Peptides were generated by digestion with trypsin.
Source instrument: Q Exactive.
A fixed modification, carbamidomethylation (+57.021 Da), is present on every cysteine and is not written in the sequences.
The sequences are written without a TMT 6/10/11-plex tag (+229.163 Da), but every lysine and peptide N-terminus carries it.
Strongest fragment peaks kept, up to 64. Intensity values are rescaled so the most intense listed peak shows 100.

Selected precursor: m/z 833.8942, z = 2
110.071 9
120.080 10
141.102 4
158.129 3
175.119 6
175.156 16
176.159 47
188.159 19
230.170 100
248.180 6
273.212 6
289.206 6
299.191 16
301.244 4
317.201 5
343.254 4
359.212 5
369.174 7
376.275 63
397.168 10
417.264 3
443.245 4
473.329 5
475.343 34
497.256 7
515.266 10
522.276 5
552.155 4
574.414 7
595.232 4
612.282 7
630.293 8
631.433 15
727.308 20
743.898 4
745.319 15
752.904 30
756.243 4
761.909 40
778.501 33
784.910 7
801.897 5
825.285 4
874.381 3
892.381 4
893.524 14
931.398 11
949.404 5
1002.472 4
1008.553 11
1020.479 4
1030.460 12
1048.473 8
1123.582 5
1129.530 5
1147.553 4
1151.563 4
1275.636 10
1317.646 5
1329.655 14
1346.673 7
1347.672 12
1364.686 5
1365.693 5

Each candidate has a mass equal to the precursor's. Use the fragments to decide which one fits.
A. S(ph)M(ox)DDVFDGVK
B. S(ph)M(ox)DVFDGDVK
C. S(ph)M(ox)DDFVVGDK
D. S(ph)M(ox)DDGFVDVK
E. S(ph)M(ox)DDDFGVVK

Best fit: E
Matched b and y ions per candidate: 6 for A, 5 for B, 5 for C, 6 for D and 9 for E.

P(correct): 0.99
Fragment ions:
ion	m/z
cleaved tag	230.170
y1	376.275
y2	475.343
y5	778.501
y4	631.433
y6	893.524
y7	1008.553
F immonium	120.080
b1	397.168
precursor-98(2+)	784.910
y3	574.414
a1	369.174
precursor-64(2+)	801.897
y8	1123.582
b5-64	825.285
b4-18	756.243
b3-64	595.232